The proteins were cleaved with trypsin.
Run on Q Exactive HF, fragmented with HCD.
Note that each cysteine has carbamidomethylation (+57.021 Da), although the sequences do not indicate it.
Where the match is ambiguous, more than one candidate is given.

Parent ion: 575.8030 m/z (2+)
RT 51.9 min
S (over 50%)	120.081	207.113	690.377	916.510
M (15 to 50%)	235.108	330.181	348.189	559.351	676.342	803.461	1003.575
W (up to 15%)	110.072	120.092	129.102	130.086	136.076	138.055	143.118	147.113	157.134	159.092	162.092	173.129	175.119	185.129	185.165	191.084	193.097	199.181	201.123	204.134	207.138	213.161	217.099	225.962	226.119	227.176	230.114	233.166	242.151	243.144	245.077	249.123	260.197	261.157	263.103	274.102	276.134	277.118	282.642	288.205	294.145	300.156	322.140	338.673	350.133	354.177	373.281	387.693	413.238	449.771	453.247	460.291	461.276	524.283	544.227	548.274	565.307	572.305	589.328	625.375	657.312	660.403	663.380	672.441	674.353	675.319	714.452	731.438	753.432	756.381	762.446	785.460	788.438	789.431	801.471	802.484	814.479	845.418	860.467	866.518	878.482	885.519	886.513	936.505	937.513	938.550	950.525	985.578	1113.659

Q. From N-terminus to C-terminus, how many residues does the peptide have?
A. 10 residues in total.

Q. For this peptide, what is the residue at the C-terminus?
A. Lysine, K.

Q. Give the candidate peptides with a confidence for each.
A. SFDELGEIIK
Probability correct: 99%

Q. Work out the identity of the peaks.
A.
147.113  y1
260.197  y2
373.281  y3
559.351  y5
801.471  y7
916.510  y8
235.108  b2
350.133  b3
129.102  y1-18
130.086  y1-17
217.099  b2-18
207.113  a2
322.140  a3
300.156  internal ELG
413.238  internal LGEI
120.081  immonium F
Another precursor seems to contribute: FSLLTQLSGGK, charge 2, m/z 575.83; its peaks: y2 204.134, y3 261.157, b3 348.189, b4 461.276, y6 589.328, y7 690.377, b7 803.461, y10 1003.575